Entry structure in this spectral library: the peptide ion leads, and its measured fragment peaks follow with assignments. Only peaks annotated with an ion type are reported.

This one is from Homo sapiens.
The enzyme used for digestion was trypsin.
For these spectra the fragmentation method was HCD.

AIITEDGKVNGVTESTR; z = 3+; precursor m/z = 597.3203
* 157.135 / 10000 "a2"
* 746.870 / 9146 "y14^2"
* 185.130 / 6436 "b2"
* 803.411 / 5757 "y15^2"
* 863.426 / 3948 "y8"
* 593.293 / 3733 "y5"
* 962.497 / 3369 "y9"
* 696.346 / 3120 "y13^2"
* 173.130 / 2471 "internal-VT-CO"
* 749.384 / 2222 "y7"
* 631.824 / 2135 "y12^2"
* 187.145 / 1985 "internal-IT-CO"
* 574.311 / 1626 "y11^2"
* 738.359 / 1525 "y14-NH3^2"
* 794.908 / 1487 "y15-H2O^2+i"
* 215.141 / 1466 "internal-IT"
* 794.402 / 1354 "y15-H2O^2"
* 687.839 / 1273 "y13-NH3^2"
* 363.202 / 1201 "y3"
* 687.342 / 1044 "y13-H2O^2"
* 298.215 / 934 "b3"
* 737.866 / 931 "y14-H2O^2"
* 199.181 / 859 "internal-II-CO"
* 231.099 / 778 "internal-TE"
* 492.246 / 715 "y4"
* 175.120 / 618 "y1"
* 186.125 / 568 "internal-GK"
* 201.125 / 527 "internal-VT"
* 197.130 / 495 "internal-IT-H2O"
* 203.104 / 471 "internal-TE-CO"
* 1263.629 / 435 "y12+i"
* 692.360 / 431 "y6"
* 1262.630 / 424 "y12"
* 1147.616 / 419 "y11"
* 846.393 / 390 "y8-NH3"
* 301.153 / 389 "internal-DGK"
* 346.128 / 232 "internal-TED"
* 399.262 / 213 "b4"
* 213.087 / 173 "internal-TE-H2O"
* 227.177 / 173 "internal-II"
Assignment confidence: 0.99

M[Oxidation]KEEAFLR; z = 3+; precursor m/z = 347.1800
* 288.204 / 10000 "y2"
* 435.272 / 8862 "y3"
* 120.081 / 4434 "immonium F"
* 175.119 / 3425 "y1"
* 506.310 / 1412 "y4"
* 534.225 / 1032 "b4"
* 605.262 / 919 "b5"
* 218.140 / 742 "y3^2"
* 271.177 / 575 "y2-NH3"
* 405.182 / 498 "b3"
* 233.165 / 473 "internal-FL-CO"
* 276.138 / 459 "b2"
* 212.140 / 411 "b2-CH4SO"
* 541.264 / 389 "b5-CH4SO"
* 158.093 / 378 "y1-NH3"
* 191.118 / 377 "internal-AF-CO"
* 587.250 / 349 "b5-H2O"
* 516.216 / 278 "b4-H2O"
* 635.351 / 251 "y5"
* 387.171 / 251 "b3-H2O"
* 325.847 / 246 "precursor-CH4SO^3"
* 261.161 / 215 "internal-FL"
* 341.182 / 208 "b3-CH4SO"
* 418.245 / 178 "y3-NH3"
* 219.114 / 169 "internal-AF"
* 506.231 / 153 "a4"
* 270.193 / 127 "y2-H2O"
* 157.109 / 112 "y1-H2O"
* 764.392 / 105 "y6"
* 303.134 / 102 "b5^2"
Assignment confidence: 0.99